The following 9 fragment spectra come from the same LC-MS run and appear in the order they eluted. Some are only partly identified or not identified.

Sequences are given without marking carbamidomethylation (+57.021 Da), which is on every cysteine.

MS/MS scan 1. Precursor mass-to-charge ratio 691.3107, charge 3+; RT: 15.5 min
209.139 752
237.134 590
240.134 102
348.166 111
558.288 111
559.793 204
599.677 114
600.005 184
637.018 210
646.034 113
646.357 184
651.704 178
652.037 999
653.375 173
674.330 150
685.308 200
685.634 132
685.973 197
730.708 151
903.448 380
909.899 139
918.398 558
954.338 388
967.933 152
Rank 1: HVEDEDNDSKEQEK(gg)QK
Match confidence: good, 85%
Other candidates: something else [speculative, 15%]
PTMs: a diglycine remnant of ubiquitin on K14; Elemental formula: C82H130N26O37; Precursor mass error: +0.6 ppm; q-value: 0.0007; Species: Mus musculus
Fragment ions: y(4) = 646.357 | y(6) = 903.448 | y(8)(2+) = 559.793 | y(10)(2+) = 674.330 | y(14)(2+) = 918.398 | y(15)(2+) = 967.933 | b(2) = 237.134 | b(8) = 954.338 | b(3)-H2O = 348.166 | a(2) = 209.139 | precursor-H2O(3+) = 685.308 | precursor-NH3(3+) = 685.634 | precursor-NH3(3+) 13C = 685.973

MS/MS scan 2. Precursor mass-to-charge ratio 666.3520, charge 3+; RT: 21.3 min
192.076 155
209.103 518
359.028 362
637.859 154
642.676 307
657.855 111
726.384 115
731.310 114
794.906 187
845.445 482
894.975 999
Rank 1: AHVTHHSRPEDK(gg)VTLR
Match confidence: good, 90%
Other candidates: none
PTMs: a diglycine remnant of ubiquitin on K12; Elemental formula: C84H137N31O26; Precursor mass error: -0.5 ppm; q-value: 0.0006
Fragment ions: y(10)(2+) = 657.855 | y(11)(2+) = 726.384 | y(12)(2+) = 794.906 | y(13)(2+) = 845.445 | y(14)(2+) = 894.975 | b(2) = 209.103

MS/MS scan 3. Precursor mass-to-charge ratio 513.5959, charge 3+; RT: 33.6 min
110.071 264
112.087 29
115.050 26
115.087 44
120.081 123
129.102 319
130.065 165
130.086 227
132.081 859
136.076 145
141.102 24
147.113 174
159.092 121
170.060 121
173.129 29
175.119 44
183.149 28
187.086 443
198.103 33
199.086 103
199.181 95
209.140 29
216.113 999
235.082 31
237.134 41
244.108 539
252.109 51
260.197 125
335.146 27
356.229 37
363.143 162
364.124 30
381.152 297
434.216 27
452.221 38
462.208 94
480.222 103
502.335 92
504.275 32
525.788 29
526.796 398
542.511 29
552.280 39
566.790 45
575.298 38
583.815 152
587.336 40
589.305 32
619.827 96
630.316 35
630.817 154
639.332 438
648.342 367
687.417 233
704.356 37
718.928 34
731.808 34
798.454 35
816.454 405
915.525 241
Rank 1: GWENHVEGQK(gg)LK
Match confidence: firm, 99%
Other candidates: none
PTMs: a diglycine remnant of ubiquitin on K10; Elemental formula: C67H103N21O21; Precursor mass error: +1.4 ppm; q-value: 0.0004; Species: Mus musculus
Fragment ions: y(1) = 147.113 | y(2) = 260.197 | y(3) = 502.335 | y(5) = 687.417 | y(6) = 816.454 | y(7) = 915.525 | y(8)(2+) = 526.796 | y(9)(2+) = 583.815 | y(10)(2+) = 648.342 | b(2) = 244.108 | y(1)-H2O = 129.102 | y(1)-NH3 = 130.086 | y(6)-H2O = 798.454 | y(9)-NH3(2+) = 575.298 | y(10)-H2O(2+) = 639.332 | a(2) = 216.113 | internal HV-CO = 209.140 | internal HV = 237.134 | internal NH = 252.109 | internal K(gg)L = 356.229 | internal ENH-H2O = 363.143 | internal ENH = 381.152 | internal ENHV = 480.222 | immonium H = 110.071 | immonium W = 159.092

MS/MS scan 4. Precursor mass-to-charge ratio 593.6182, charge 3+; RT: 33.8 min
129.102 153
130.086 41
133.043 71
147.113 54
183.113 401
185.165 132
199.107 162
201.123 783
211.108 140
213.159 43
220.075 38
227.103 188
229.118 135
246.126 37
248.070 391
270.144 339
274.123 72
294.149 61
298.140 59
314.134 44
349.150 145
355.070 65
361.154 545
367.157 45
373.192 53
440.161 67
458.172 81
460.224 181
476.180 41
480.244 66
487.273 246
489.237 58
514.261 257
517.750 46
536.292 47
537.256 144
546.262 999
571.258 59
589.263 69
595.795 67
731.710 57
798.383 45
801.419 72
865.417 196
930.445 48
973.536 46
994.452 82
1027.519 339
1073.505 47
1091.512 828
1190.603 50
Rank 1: EVSCLVPESNQK(gg)M(ox)K
Match confidence: firm, 99%
Other candidates: none
PTMs: a diglycine remnant of ubiquitin on K12 and oxidation on M13; Elemental formula: C72H123N21O27S2; Precursor mass error: -0.6 ppm; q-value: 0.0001; Species: Mus musculus
Fragment ions: y(1) = 147.113 | y(2) = 294.149 | y(3) = 536.292 | y(6) = 865.417 | y(7) = 994.452 | y(8) = 1091.512 | y(8)(2+) = 546.262 | y(9)(2+) = 595.795 | b(2) = 229.118 | b(4) = 476.180 | b(5) = 589.263 | y(1)-H2O = 129.102 | y(1)-NH3 = 130.086 | y(6)-CH4SO = 801.419 | y(8)-CH4SO = 1027.519 | y(8)-H2O = 1073.505 | y(8)-CH4SO(2+) = 514.261 | y(8)-H2O(2+) = 537.256 | b(2)-H2O = 211.108 | b(3)-H2O = 298.140 | b(4)-H2O = 458.172 | b(5)-H2O = 571.258 | a(2) = 201.123 | internal LV-CO = 185.165 | internal PE-CO = 199.107 | internal LV = 213.159 | internal SC-CO = 220.075 | internal PE = 227.103 | internal CL-CO = 246.126 | internal SC = 248.070 | internal CL = 274.123 | internal PES = 314.134 | internal SCL = 361.154 | internal CLV = 373.192 | internal VSCL = 460.224 | immonium C(cam) = 133.043

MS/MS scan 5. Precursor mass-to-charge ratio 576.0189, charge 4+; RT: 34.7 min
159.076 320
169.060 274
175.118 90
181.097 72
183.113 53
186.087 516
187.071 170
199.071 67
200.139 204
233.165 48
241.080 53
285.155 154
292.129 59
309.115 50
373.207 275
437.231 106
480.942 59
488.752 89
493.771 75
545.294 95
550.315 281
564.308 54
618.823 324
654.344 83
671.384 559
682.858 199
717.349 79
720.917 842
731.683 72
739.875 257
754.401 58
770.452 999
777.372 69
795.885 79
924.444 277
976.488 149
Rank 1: DAYQESENGAFLSHK(gg)HPEK
Match confidence: good, 90%
Other candidates: none
PTMs: a diglycine remnant of ubiquitin on K15; Elemental formula: C99H145N29O35; Precursor mass error: +0.3 ppm; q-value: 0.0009; Species: Mus musculus
Fragment ions: y(3) = 373.207 | y(7) = 976.488 | y(7)(2+) = 488.752 | y(8)(2+) = 545.294 | y(9)(2+) = 618.823 | y(10)(2+) = 654.344 | y(11)(2+) = 682.858 | y(12)(2+) = 739.875 | b(2) = 187.071 | y(13)-NH3(2+) = 795.885 | b(2)-H2O = 169.060 | a(2) = 159.076

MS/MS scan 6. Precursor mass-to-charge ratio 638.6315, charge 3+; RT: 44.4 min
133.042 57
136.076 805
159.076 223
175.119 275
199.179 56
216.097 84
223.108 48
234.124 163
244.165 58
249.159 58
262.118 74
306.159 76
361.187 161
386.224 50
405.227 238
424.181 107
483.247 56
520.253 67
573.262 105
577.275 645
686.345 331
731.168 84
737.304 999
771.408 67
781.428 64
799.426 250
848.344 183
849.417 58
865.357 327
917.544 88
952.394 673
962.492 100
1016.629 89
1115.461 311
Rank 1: TGDGK(gg)ILYSQCGDVMR
Match confidence: firm, 99%
Other candidates: none
PTMs: a diglycine remnant of ubiquitin on K5; Elemental formula: C78H128N24O28S2; Precursor mass error: -2.3 ppm; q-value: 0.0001; Species: Mus musculus
Fragment ions: y(1) = 175.119 | y(2) = 306.159 | y(3) = 405.227 | y(4) = 520.253 | y(5) = 577.275 | y(6) = 737.304 | y(7) = 865.357 | y(8) = 952.394 | y(9) = 1115.461 | b(2) = 159.076 | b(5) = 573.262 | b(6) = 686.345 | b(7) = 799.426 | b(8) = 962.492 | y(7)-NH3 = 848.344 | y(7)-H2O(2+) = 424.181 | internal SQ = 216.097 | immonium C(cam) = 133.042 | immonium Y = 136.076

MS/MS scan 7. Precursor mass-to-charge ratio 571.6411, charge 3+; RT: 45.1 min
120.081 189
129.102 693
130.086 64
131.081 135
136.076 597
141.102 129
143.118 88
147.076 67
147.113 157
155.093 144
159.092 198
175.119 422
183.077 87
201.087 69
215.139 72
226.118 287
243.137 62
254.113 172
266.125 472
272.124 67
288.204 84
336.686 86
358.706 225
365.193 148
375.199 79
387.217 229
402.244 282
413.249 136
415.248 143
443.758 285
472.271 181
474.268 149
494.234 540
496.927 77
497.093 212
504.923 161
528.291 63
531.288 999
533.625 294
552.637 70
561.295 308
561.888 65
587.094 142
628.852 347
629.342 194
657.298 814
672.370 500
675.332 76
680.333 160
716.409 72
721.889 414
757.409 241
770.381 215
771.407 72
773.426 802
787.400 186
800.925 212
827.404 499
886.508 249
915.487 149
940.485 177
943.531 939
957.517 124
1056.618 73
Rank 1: HQVEYLGLK(gg)ENIR
Match confidence: firm, 99%
Other candidates: none
PTMs: a diglycine remnant of ubiquitin on K9; Elemental formula: C75H121N23O23; Precursor mass error: +0.5 ppm; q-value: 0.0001; Species: Mus musculus
Fragment ions: y(1) = 175.119 | y(2) = 288.204 | y(3) = 402.244 | y(4) = 531.288 | y(5) = 773.426 | y(5)(2+) = 387.217 | y(6) = 886.508 | y(6)(2+) = 443.758 | y(7) = 943.531 | y(7)(2+) = 472.271 | y(8) = 1056.618 | b(2) = 266.125 | b(3) = 365.193 | b(4) = 494.234 | b(5) = 657.298 | b(6) = 770.381 | b(7) = 827.404 | b(8) = 940.485 | internal GLK(gg) = 413.249 | immonium Y = 136.076

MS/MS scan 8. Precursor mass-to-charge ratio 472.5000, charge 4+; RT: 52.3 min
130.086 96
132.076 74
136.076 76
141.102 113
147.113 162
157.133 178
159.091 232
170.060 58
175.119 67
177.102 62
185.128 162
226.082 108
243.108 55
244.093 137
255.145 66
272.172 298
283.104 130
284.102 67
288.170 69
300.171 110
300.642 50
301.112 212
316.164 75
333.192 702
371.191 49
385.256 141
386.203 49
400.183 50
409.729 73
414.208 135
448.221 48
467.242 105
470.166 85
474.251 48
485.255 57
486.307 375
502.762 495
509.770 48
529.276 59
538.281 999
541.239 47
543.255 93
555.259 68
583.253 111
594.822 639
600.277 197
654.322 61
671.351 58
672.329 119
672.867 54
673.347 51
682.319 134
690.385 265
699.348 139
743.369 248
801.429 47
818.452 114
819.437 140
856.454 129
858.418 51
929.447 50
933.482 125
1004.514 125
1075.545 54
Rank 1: LWNEGVLAADKK(gg)DWK
Match confidence: tentative, 55%
Other candidates: LWNEGVLAADK(gg)KDWK [tentative, 45%]
These differ only in where the modification sits.
Species: Mus musculus
Fragment ions, taking the likeliest candidate: y(1) = 147.113 | y(2) = 333.192 | y(3) = 448.221 | y(5) = 818.452 | y(5)(2+) = 409.729 | y(6) = 933.482 | y(6)(2+) = 467.242 | y(7) = 1004.514 | y(7)(2+) = 502.762 | y(8) = 1075.545 | y(8)(2+) = 538.281 | y(9)(2+) = 594.822 | y(11)(2+) = 672.867 | b(2) = 300.171 | b(4) = 543.255 | b(5) = 600.277 | b(6) = 699.348 | y(1)-NH3 = 130.086 | y(2)-NH3 = 316.164 | y(5)-NH3 = 801.429 | y(8)-H2O(2+) = 529.276 | b(5)-NH3 = 583.253 | b(6)-NH3 = 682.319 | a(2) = 272.172 | a(6) = 671.351 | internal LA-CO = 157.133 | internal LA = 185.128 | internal NE-H2O = 226.082 | internal NE = 244.093 | internal NEG-H2O = 283.104 | internal NEG = 301.112 | internal LAAD = 371.191 | internal AADK = 386.203 | internal NEGV = 400.183 | immonium W = 159.091

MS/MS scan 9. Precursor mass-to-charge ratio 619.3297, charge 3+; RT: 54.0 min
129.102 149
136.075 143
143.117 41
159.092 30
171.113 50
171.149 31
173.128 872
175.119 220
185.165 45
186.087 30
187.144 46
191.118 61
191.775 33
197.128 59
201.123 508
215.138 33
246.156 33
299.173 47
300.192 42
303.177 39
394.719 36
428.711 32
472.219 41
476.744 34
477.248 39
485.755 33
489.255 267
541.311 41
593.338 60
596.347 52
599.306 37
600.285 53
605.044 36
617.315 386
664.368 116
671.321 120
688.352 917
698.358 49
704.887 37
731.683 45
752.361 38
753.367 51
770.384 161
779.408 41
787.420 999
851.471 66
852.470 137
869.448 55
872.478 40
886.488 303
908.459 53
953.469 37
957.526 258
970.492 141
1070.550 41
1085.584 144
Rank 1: SLVNDK(gg)QAVVAQWQR
Match confidence: firm, 99%
Other candidates: none
PTMs: a diglycine remnant of ubiquitin on K6; Elemental formula: C80H130N26O25; Precursor mass error: -1.5 ppm; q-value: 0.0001; Species: Mus musculus
Fragment ions: y(1) = 175.119 | y(2) = 303.177 | y(3) = 489.255 | y(4) = 617.315 | y(5) = 688.352 | y(6) = 787.420 | y(7) = 886.488 | y(8) = 957.526 | y(9) = 1085.584 | y(10)(2+) = 664.368 | b(2) = 201.123 | b(3) = 300.192 | b(8) = 970.492 | b(8)(2+) = 485.755 | y(4)-H2O = 599.306 | y(4)-NH3 = 600.285 | y(5)-NH3 = 671.321 | b(8)-NH3 = 953.469 | b(8)-H2O(2+) = 476.744 | a(2) = 173.128 | internal AV-CO = 143.117 | internal AV = 171.113 | internal QAV = 299.173 | internal K(gg)QAV = 541.311 | immonium W = 159.092 | b(8)-H2O(2+) 13C = 477.248

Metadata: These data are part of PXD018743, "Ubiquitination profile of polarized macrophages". The sample was prepared from Mus musculus. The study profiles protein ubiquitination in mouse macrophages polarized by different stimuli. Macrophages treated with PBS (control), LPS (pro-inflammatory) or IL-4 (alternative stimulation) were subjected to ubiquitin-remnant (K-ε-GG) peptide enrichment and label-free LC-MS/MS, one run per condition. Experimental condition: material: macrophages; treatment: lipopolysaccharide; extract: K-ε-GG ubiquitin remnant peptide enrichment. Cleaved with trypsin. MS instrument: Q Exactive | fragmentation: HCD.